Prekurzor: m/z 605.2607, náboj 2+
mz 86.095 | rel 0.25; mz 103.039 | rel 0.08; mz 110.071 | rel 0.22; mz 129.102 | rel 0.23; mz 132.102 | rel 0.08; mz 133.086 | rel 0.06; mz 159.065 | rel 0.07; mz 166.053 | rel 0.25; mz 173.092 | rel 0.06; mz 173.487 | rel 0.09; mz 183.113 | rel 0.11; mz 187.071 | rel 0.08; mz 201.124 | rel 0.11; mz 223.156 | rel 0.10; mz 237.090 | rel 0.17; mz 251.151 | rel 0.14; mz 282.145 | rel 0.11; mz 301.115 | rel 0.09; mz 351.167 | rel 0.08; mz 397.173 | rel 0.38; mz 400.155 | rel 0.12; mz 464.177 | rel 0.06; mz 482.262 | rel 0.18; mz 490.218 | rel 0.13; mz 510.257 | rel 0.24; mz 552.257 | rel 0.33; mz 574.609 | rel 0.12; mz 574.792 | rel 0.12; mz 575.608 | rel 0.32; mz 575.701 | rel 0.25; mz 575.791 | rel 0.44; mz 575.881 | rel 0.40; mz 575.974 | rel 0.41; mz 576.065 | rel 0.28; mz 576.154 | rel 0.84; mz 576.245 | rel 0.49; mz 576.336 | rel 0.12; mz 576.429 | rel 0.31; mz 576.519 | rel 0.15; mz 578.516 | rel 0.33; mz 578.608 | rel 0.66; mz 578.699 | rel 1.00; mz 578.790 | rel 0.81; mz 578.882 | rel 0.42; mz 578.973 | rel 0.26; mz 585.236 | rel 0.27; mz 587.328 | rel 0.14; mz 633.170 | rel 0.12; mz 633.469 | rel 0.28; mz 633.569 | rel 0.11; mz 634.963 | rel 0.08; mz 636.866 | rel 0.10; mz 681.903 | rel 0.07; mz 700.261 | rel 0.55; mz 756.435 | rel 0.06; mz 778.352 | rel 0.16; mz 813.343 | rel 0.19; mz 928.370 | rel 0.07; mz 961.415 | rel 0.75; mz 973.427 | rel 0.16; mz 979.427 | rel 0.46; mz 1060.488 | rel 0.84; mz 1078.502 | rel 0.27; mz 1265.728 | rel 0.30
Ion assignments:
* 166.053 = y(1) +M[Oxidation]
* 237.090 = y(2) +A
* 400.155 = y(3) +Y
* 585.236 = y(5) +GQ
* 700.261 = y(6) +D
* 813.343 = y(7) +I
* 928.370 = y(8) +D
* 282.145 = b(3) +[Gln->pyro-Glu]-QVA
* 397.173 = b(4) +D
* 510.257 = b(5) +I
* 973.427 = b(9)
* 173.092 = y(2)-CH4SO
* 183.113 = a(2)
* 482.262 = a(5)
* 86.095 = Imm-L/I
Likeliest peptide: [Gln->pyro-Glu]-QVADIDGQYAM[Oxidation] 99%
Modifications: cyclisation to pyroglutamate on the N-terminus and oxidation on M11; Share of listed intensity explained: 19%; Backbone bonds with an ion: 7 of 10; Organism: Homo sapiens; Observed mass: 1208.507 Da
Looks chimeric with: HLWDPENSVL, 2+, precursor 605.30. Ions: y(1) 132.102, b(2) 251.151, b(4) 552.257, b(6) 778.352, b(8) 979.427, b(9) 1078.502

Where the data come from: Sample source (organism): Homo sapiens. Experimental condition: run type: fraction series; strain: SK-N-MC expressing HLA-A*02:01; material: cells; health: Ewing sarcoma; treatment: untreated; extract: HLA class I peptides (bb7.2 immunoprecipitation); fraction: 7. Proteolytic digestion was not part of the sample preparation. Measurements were performed with Orbitrap Fusion as the instrument.